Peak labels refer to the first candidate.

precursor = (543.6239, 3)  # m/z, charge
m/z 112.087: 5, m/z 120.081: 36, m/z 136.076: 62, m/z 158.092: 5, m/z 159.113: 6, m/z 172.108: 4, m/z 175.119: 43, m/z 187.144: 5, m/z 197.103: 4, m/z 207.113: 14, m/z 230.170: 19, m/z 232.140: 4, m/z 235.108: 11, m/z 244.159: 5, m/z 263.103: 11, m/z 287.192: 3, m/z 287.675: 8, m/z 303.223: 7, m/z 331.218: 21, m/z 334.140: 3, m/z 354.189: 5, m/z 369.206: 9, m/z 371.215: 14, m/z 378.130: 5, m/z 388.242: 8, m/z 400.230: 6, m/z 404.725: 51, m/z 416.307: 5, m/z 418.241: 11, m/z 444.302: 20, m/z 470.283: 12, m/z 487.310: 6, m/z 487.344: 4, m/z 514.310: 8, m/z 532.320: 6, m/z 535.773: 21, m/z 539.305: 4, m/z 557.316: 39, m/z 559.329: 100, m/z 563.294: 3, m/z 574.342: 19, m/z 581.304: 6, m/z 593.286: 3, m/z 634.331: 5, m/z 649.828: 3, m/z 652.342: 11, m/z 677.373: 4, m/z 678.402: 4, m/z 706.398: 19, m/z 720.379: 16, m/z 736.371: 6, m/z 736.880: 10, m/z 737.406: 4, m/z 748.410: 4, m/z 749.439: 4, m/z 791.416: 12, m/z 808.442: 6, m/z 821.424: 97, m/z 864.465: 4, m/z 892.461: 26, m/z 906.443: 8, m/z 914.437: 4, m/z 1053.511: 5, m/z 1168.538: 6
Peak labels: 559.329 -> b3, 821.424 -> b5, 136.076 -> Imm-Y, 404.725 -> y7++, 175.119 -> y1, 557.316 -> y5-NH3, 120.081 -> Imm-F, 892.461 -> b6, 535.773 -> y9++, 331.218 -> b1, 444.302 -> b2, 230.170 -> whole tag, 706.398 -> b4, 574.342 -> y5, 720.379 -> y6-NH3, 207.113 -> int AY-CO, 371.215 -> y3-NH3, 470.283 -> y4-NH3, 791.416 -> y7-NH3, 235.108 -> int AY, 263.103 -> int DF, 369.206 -> y6++, 388.242 -> y3, 906.443 -> y8-NH3, 287.675 -> y5++, 303.223 -> a1, 400.230 -> int SVGR, 1168.538 -> y10-NH3, 808.442 -> y7, 487.310 -> y4, 416.307 -> a2, 112.087 -> Imm-R-NH3, 378.130 -> int DFD, 1053.511 -> y9-NH3, 244.159 -> y4++, 158.092 -> y1-NH3, 678.402 -> a4, 737.406 -> y6, 864.465 -> a6, 593.286 -> y10++, 334.140 -> int FDA, 649.828 -> y11++
Plausible peptides:
* (tmt)-TIDFDAYSVGRR, probability 99%
PTMs: a TMT 6/10/11-plex tag on the N-terminus; Monoisotopic mass: 1627.8521 Da; Mass error: -1.4 ppm; Bond coverage: 10 of 11; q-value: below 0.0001; Species: Mus musculus; Measured neutral mass: 1627.850 Da; Order not fixed by the main ion series: G10-R11

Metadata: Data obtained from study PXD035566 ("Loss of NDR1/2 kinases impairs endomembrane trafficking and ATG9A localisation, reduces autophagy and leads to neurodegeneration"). The sample was sourced from Mus musculus. Sample conditions: strain: C57BL/6J background; material: hippocampus; time: postnatal day 20; extract: total proteome (phospho-enrichment flow-through), high-pH reversed-phase fraction; tmt mix: 5 control and 5 Ndr1/2 double knockout hippocampi; fraction: high-pH fraction 4. Proteins were subjected to digestion with trypsin. Acquisition details: instrument Orbitrap Eclipse, fragmentation HCD.